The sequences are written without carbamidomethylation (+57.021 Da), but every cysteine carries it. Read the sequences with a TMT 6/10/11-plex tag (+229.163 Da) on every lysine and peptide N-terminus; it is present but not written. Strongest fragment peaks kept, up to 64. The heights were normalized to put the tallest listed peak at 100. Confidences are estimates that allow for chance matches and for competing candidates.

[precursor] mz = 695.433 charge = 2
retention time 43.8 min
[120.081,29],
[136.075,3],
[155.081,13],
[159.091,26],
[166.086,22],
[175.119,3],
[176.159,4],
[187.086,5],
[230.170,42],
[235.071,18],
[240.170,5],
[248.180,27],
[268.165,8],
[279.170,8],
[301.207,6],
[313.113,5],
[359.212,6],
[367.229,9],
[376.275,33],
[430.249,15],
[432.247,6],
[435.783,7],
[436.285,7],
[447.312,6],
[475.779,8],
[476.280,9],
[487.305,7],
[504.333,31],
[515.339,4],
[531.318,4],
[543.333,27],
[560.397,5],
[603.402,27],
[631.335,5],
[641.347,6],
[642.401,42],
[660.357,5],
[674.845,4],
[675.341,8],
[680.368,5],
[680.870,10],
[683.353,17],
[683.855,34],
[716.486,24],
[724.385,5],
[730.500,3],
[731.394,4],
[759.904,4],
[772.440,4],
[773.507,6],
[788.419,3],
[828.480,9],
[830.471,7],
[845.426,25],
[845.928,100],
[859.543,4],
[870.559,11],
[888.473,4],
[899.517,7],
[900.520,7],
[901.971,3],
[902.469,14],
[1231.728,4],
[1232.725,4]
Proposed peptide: AMVEAVLAK
Match probability: 0.90
Theoretical neutral mass: 1388.8467 Da | Cleavages seen: 8 of 8 | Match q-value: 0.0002 | Taxon: Oceanidesulfovibrio marinus | Observed mass: 1388.851 Da
Annotation:
  376.275 y1
  447.312 y2
  560.397 y3
  730.500 y5
  859.543 y6
  301.207 b1
  432.247 b2
  531.318 b3
  660.357 b4
  731.394 b5
  230.170 whole tag

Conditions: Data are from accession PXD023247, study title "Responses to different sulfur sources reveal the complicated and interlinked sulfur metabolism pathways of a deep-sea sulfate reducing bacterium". Taxon: Oceanidesulfovibrio marinus. Protein cleavage by trypsin. Recorded with HCD fragmentation (instrument: Q Exactive Plus).